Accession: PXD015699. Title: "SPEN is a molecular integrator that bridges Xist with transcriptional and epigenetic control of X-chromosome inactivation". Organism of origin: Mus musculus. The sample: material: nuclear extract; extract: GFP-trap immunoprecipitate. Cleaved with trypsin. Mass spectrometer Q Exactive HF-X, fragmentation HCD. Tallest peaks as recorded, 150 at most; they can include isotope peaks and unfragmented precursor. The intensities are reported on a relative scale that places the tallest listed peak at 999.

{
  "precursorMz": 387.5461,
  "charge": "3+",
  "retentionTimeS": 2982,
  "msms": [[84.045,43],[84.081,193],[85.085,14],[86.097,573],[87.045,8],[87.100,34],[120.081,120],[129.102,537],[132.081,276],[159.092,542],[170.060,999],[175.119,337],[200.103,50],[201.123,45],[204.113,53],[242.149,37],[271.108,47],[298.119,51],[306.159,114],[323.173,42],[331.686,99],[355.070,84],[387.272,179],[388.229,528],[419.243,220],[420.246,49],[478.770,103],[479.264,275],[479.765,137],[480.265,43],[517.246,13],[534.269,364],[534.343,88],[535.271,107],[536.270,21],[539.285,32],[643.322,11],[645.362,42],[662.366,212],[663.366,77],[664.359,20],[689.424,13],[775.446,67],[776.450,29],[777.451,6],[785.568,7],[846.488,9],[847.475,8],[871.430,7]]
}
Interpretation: WQAIKDLMR, firm, 99%
Mods: none
Elemental formula: C52H85N15O13S
Theoretical neutral mass: 1159.6172 Da
Precursor mass error: -0.6 ppm
Matched intensity: 55%
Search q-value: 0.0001
From protein: Myelin expression factor 2 (Myef2, Q8C854)
Position in protein: 104-112
Protein's organism: Mus musculus
Observed mass: 1159.616 Da
Annotated peaks: 84.05 [imm. Q-17] | 84.08 [imm. K-17] | 85.09 [imm. K-17 iso1] | 86.10 [imm. L/I] | 87.10 [imm. L/I iso1] | 159.09 [imm. W] | 175.12 [y1] | 200.10 [internal QA] | 298.12 [b2-17] | 306.16 [y2] | 323.17 [y5-17^2] | 331.69 [y5^2] | 419.24 [y3] | 420.25 [y3 iso1] | 478.77 [y8-18^2] | 479.26 [y8-17^2] | 479.77 [y8-17^2 iso1] | 480.27 [y8-17^2 iso2] | 517.25 [y4-17] | 534.27 [y4] | 535.27 [y4 iso1] | 536.27 [y4 iso2] | 662.37 [y5] | 663.37 [y5 iso1] | 775.45 [y6] | 776.45 [y6 iso1] | 777.45 [y6 iso2] | 846.49 [y7]